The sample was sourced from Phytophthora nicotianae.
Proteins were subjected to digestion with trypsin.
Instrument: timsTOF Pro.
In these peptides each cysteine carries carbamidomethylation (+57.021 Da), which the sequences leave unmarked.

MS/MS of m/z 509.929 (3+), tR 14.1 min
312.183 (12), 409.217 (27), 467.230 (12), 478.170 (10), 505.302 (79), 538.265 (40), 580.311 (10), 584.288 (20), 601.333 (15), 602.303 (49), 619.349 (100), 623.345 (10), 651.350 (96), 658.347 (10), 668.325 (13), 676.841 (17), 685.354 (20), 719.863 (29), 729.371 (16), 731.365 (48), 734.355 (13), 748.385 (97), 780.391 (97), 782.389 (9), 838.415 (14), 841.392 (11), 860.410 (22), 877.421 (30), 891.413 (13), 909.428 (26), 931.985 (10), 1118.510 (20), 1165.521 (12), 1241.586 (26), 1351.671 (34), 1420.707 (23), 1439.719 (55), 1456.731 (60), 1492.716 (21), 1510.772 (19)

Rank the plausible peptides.
* ASIHELEENGTISK | high

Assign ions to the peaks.
b4 409.217 | int SIHE 467.230 | y5 505.302 | b5 538.265 | y6-H2O 601.333 | y6 619.349 | b6 651.350 | y12-NH3 2+ 676.841 | y12 2+ 685.354 | y13-H2O 2+ 719.863 | y7-NH3 731.365 | y7 748.385 | b7 780.391 | y8-NH3 860.410 | y8 877.421 | b8-H2O 891.413 | b8 909.428 | y12-H2O 1351.671 | y13-NH3 1439.719 | y13 1456.731

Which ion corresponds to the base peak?
At m/z 619.349: y6, corresponding to the last 6 residues (NGTISK), charge 1+.

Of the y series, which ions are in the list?
y5, y6, y7, y8, y12 and y13.